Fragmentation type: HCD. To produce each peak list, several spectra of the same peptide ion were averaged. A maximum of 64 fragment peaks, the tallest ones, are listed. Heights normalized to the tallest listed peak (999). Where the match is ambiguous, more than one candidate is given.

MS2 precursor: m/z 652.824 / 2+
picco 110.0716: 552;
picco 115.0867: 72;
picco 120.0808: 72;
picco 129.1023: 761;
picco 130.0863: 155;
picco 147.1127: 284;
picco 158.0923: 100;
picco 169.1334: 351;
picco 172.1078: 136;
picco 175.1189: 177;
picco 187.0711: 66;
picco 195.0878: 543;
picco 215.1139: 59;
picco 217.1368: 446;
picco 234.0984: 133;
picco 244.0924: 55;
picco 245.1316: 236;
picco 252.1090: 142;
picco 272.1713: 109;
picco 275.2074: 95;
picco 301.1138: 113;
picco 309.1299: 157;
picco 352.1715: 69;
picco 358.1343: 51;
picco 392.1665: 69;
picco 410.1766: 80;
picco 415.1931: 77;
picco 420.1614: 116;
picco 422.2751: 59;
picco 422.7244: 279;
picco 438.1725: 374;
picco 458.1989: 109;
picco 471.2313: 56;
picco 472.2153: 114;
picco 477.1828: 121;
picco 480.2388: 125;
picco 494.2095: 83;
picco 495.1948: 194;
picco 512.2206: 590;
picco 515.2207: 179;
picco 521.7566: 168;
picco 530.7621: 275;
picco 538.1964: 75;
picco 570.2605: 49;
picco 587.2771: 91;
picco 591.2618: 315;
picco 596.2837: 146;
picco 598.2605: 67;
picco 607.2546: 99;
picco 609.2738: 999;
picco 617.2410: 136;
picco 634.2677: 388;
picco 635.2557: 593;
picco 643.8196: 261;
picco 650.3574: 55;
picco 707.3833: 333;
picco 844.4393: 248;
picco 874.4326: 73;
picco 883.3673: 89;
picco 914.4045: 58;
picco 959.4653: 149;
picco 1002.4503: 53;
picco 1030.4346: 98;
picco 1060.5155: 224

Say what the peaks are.
110.0716 (immonium H); 120.0808 (immonium F); 129.1023 (y1-H2O); 130.0863 (y1-NH3); 147.1127 (y1); 217.1368 (a2); 245.1316 (b2); 252.1090 (internal-HGG); 275.2074 (y2); 309.1299 (internal-HGGG); 422.2751 (y3); 422.7244 (y8²⁺); 480.2388 (y9²⁺); 521.7566 (y10-H2O²⁺); 530.7621 (y10²⁺); 587.2771 (y11-H2O²⁺); 596.2837 (y11²⁺); 598.2605 (b5); 643.8196 (parent-H2O²⁺); 650.3574 (y6); 707.3833 (y7); 844.4393 (y8); 883.3673 (b9); 959.4653 (y9); 1002.4503 (a10); 1030.4346 (b10); 1060.5155 (y10)

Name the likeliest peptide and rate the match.
LMTN[+0.9840]HGGGNFKK
Confidence in the match: 99%

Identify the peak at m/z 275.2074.
You are looking at y2 at m/z 275.2074, which corresponds to the last 2 residues (KK), charge 1+.

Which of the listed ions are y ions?
y1, y2, y3, y6, y7, y8, y9, y10 and y11.

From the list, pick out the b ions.
b2, b5, b9 and b10.

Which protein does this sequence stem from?
Histidine--tRNA ligase (hisS, P60906), residues 360 to 371.